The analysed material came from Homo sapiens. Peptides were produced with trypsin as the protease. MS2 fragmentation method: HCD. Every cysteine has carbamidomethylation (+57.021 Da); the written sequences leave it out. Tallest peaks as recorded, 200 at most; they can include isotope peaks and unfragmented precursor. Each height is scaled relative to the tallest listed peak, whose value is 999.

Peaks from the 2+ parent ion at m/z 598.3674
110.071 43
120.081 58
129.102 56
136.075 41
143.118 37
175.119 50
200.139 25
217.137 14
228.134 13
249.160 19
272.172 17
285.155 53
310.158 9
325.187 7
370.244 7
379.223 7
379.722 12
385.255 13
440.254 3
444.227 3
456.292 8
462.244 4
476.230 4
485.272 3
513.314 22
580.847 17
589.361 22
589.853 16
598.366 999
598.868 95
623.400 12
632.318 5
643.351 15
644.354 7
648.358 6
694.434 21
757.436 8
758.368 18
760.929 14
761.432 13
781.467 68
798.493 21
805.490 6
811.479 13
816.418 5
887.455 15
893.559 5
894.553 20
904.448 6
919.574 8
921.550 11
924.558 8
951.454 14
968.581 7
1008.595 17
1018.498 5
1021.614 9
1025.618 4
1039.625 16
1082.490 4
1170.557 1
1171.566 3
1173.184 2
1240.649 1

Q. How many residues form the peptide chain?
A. It has 11 residues.

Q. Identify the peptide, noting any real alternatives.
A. GLNISAVRLPR - secure, 99%

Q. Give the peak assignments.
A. {"175.119": "y1", "272.172": "y2", "385.255": "y3", "798.493": "y7", "456.292": "y8++", "1025.618": "y9", "513.314": "y9++", "285.155": "b3", "485.272": "b5", "811.479": "b8", "924.558": "b9", "1021.614": "b10", "623.400": "y5-NH3", "694.434": "y6-NH3", "781.467": "y7-NH3", "893.559": "y8-H2O", "894.553": "y8-NH3", "1008.595": "y9-NH3", "143.118": "a2", "589.361": "precursor-H2O++", "589.853": "precursor-NH3++", "598.366": "precursor++", "200.139": "internal LN-CO", "228.134": "internal LN", "598.868": "precursor++ M+1"}

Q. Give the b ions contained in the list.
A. b3, b5, b8, b9 and b10.

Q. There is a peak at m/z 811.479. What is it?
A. What appears at m/z 811.479 is b8, namely the first 8 residues (GLNISAVR), charge 1+.